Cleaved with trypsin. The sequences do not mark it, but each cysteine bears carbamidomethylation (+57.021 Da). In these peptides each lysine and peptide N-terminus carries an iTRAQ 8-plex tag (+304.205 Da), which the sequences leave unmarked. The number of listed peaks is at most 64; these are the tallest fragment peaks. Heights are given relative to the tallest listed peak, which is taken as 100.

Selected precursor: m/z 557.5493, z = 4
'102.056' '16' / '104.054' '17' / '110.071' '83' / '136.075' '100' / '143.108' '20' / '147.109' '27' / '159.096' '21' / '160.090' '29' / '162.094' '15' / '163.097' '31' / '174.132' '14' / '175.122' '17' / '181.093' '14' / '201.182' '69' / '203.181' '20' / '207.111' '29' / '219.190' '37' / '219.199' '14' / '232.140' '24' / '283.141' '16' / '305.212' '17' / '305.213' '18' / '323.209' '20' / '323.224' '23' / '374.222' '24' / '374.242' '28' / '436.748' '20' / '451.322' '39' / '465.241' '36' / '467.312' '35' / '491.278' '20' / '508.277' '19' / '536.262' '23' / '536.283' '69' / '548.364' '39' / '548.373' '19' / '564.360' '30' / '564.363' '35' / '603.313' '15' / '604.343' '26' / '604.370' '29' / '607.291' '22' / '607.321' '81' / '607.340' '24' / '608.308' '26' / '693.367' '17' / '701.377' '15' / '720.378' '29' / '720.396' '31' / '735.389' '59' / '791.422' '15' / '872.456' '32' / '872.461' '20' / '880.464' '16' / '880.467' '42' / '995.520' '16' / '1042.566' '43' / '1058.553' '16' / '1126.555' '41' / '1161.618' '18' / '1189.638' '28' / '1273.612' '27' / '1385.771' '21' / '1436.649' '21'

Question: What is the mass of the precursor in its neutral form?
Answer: From (m/z − 1.00728) × 4 we get 2226.168 Da.

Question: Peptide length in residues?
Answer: It contains 14 residues.

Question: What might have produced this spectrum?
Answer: EGLMHIGFITM[+15.9949]EPK
Estimated probability: 0.85
Alternatives: other - 0.15

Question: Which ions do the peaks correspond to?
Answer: [(451.322, "y_1"), (548.373, "y_2"), (491.278, "b_2"), (604.370, "b_3"), (872.461, "b_5"), (1042.566, "b_7"), (1189.638, "b_8"), (1385.771, "b_10-H2O"), (102.056, "E immonium"), (104.054, "M immonium"), (110.071, "H immonium"), (305.213, "cleaved tag")]

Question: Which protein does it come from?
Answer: Cupin type-1 domain-containing protein (OsJ_10753, A0A8J8YE16), residues 122 to 135.